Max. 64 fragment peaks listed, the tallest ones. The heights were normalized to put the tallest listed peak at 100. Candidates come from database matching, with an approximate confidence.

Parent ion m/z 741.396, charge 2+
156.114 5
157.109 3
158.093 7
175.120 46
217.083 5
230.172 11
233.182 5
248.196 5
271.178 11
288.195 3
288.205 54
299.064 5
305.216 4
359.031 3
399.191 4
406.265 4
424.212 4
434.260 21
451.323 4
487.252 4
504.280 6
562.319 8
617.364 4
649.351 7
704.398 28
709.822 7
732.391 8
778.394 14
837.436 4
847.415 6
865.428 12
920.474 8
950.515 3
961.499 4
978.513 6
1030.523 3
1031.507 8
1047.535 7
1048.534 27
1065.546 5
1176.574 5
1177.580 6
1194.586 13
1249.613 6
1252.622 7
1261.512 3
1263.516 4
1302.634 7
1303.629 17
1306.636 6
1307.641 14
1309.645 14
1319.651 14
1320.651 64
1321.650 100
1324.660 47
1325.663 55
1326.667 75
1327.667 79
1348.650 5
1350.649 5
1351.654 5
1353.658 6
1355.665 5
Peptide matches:
#1 (+304.21)-EQSESLSELR, probability 0.99
Chemical formula: C55[13C]7H105N15[15N]2O24
Organism: Mus musculus
Observed mass: 1480.777 Da
Order not fixed by the main ion series: none
Fragment assignments:
- y2, 288.21
- y1, 175.12
- y6, 704.40
- y9, 1048.53
- b1, 434.26
- b4, 778.39
- b8, 1194.59
- b5, 865.43
- y2-NH3, 271.18
- parent-H2O^2, 732.39
- y9-NH3, 1031.51
- b2, 562.32
- y8, 920.47
- b3, 649.35
- y1-NH3, 158.09
- b7-H2O, 1047.54
- b8-H2O+i, 1177.58
- b6, 978.51
- b5-H2O, 847.42
- y4, 504.28
- b7, 1065.55
- b8-H2O, 1176.57
- y5, 617.36
- a1, 406.27
- cleaved tag, 305.22
- y4-NH3, 487.25
- a5, 837.44
- a6, 950.52
- y1-H2O, 157.11
- y9-H2O, 1030.52

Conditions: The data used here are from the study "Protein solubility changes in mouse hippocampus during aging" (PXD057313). Taxonomy: Mus musculus. The proteins were cleaved with trypsin. Setup: Orbitrap Exploris 480, HCD.